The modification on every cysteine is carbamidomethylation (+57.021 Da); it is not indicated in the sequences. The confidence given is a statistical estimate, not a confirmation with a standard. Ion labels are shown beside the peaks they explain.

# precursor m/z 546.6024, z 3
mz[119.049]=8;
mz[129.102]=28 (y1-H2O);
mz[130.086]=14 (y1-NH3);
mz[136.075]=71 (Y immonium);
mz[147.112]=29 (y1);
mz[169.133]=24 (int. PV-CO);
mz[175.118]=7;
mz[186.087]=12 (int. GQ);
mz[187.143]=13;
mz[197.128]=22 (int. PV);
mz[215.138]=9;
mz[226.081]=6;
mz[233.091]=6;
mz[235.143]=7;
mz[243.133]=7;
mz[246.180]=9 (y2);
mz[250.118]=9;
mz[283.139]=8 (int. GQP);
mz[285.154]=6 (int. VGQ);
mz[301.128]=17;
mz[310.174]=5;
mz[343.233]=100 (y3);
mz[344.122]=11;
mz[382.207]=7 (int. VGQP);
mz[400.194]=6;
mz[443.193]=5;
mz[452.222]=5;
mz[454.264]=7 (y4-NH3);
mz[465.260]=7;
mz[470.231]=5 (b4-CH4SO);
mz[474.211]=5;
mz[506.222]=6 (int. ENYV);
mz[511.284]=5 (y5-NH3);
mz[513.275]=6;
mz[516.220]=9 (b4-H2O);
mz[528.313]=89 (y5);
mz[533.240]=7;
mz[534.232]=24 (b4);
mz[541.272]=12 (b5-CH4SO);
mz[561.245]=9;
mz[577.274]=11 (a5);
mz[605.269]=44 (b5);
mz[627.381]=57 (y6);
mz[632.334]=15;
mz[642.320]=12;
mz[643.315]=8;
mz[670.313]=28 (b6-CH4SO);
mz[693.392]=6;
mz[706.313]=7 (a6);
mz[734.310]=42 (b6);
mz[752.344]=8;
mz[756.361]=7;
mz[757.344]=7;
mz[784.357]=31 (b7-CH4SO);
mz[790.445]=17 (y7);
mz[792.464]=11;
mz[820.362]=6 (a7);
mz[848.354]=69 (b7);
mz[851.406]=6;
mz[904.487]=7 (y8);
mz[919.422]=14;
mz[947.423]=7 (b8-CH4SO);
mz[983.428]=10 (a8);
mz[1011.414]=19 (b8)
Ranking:
- M[+15.9949]RETAENYVGQPVK (0.99)
Chemical formula: C69H112N20O24S
Calculated mass: 1636.7879 Da
Error: -1.5 ppm
Bond coverage: 9 of 13
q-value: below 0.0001
Species: Mytilus edulis
Order taken from the database: M1-T4, G10-Q11

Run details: The specimen is from Mytilus edulis. Sample details: material: digestive gland mitochondria; extract: phosphoprotein enrichment; treatment: normoxic control. Peptides were generated by digestion with trypsin. The mass spectrometer was Q Exactive.